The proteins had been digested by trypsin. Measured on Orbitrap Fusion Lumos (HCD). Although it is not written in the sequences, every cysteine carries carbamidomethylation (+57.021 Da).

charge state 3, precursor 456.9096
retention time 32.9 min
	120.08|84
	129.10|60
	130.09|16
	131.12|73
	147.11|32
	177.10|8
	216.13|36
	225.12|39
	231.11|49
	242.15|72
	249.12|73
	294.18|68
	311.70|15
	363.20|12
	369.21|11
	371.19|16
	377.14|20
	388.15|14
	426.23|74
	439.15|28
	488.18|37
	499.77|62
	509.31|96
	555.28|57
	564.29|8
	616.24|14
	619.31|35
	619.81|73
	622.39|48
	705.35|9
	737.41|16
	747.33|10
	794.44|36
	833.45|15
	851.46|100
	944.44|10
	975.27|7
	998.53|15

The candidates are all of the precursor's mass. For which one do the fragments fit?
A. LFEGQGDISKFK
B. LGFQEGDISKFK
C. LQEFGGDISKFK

The answer is C.

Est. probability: 99%
Interpreted peaks: immonium F = 120.08, y1-H2O = 129.10, y1-NH3 = 130.09, y1 = 147.11, internal-SK = 216.13, b2-NH3 = 225.12, b2 = 242.15, y2 = 294.18, y5++ = 311.70, internal-SKF = 363.20, y6++ = 369.21, b3 = 371.19, internal-FGGD = 377.14, y8++ = 426.23, y9++ = 499.77, y4 = 509.31, y10-H2O++ = 555.28, y10++ = 564.29, y11-H2O++ = 619.31, y11-NH3++ = 619.81, y5 = 622.39, y6 = 737.41, b7 = 747.33, y7 = 794.44, y8-H2O = 833.45, y8 = 851.46, y9 = 998.53